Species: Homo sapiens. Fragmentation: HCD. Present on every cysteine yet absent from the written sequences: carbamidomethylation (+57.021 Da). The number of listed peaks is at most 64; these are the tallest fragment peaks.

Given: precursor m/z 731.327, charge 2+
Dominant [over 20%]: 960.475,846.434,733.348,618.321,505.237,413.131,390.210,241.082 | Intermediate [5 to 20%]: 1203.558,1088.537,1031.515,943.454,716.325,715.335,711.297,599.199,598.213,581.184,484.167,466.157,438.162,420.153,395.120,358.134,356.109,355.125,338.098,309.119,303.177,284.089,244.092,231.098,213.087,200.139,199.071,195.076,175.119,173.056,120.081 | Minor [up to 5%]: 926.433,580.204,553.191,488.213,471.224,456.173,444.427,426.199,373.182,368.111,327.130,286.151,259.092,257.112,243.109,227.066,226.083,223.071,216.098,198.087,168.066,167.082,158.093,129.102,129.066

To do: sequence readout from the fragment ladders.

The precursor is at m/z 731.327, its charge is 2+, and its neutral mass is 1460.639 Da.

y ladder from the C-terminus, baseline water + proton = 19.018:
y1 175.119: +156.101 = R
y2 303.177: +128.058 = Q
y3 390.210: +87.033 = S
y4 505.237: +115.027 = D
y5 618.321: +113.084 = L/I
y6 733.348: +115.027 = D
y7 846.434: +113.086 = L/I
y8 960.475: +114.041 = N
y9 1031.515: +71.040 = A
y10 1088.537: +57.022 = G
y11 1203.558: +115.021 = D
Final y -> MH+: 258.09 = a gap consistent with E + E

Sequence with mass gaps: {258.09}DGANLDLDSQR. Read L as L or I.

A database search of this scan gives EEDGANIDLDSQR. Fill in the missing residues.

258.09: EE, 258.085 by calculation
Whole peptide: calculated 1460.638 Da, measured 1460.639.

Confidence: confident, 99%
Interpreted peaks:
GA internal	129.066
y(1)-17	158.093
DG internal	173.056
y(1)	175.119
SQ-18 internal	198.087
SQ internal	216.098
a(2)	231.098
b(2)-18	241.082
GAN internal	243.109
DGA internal	244.092
b(2)	259.092
y(2)-17	286.151
y(2)	303.177
b(3)-18	356.109
DGAN internal	358.134
y(3)-17	373.182
y(3)	390.210
b(4)-18	413.131
b(5)-18	484.167
y(4)-17	488.213
y(4)	505.237
b(6)-18	598.213
b(6)-17	599.199
y(5)	618.321
b(7)-18	711.297
y(6)-18	715.335
y(6)-17	716.325
y(6)	733.348
y(7)	846.434
y(8)-17	943.454
y(8)	960.475
y(9)	1031.515
y(10)	1088.537
y(11)	1203.558